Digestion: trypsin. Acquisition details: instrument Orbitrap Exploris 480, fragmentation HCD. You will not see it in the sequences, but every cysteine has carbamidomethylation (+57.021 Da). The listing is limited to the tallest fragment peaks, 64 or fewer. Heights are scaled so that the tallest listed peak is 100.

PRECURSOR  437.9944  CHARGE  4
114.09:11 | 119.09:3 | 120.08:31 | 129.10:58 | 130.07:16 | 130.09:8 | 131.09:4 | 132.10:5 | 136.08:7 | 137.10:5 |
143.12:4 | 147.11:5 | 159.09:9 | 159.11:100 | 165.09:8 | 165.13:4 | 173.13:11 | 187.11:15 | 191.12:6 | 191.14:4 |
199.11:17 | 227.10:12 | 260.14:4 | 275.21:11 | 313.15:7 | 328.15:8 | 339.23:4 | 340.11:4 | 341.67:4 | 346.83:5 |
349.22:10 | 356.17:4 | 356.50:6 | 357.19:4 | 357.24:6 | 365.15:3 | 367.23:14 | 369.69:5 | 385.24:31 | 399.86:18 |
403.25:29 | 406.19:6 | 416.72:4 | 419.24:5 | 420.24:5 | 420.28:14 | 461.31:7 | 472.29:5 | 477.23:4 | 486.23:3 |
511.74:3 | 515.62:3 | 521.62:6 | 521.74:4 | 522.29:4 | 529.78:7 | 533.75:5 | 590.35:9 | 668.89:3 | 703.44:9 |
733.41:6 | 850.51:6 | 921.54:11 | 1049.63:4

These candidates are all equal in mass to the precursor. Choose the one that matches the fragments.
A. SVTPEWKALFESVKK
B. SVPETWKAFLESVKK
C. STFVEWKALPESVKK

Choose B, SVPETWKAFLESVKK. Ion matches (b and y): 9 for A, 12 for B and 4 for C.

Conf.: 99%
Annotated peaks: 159.11 a2 | 129.10 y1-H2O | 120.08 imm(F) | 187.11 b2 | 921.54 y8 | 275.21 y2 | 159.09 imm(W) | 703.44 y6 | 590.35 y5 | 130.09 y1-NH3 | 328.15 PET internal | 461.31 y4 | 850.51 y7 | 521.62 y13^3+ | 733.41 y12^2+ | 147.11 y1 | 477.23 FLES internal | 1049.63 y9 | 668.89 y11^2+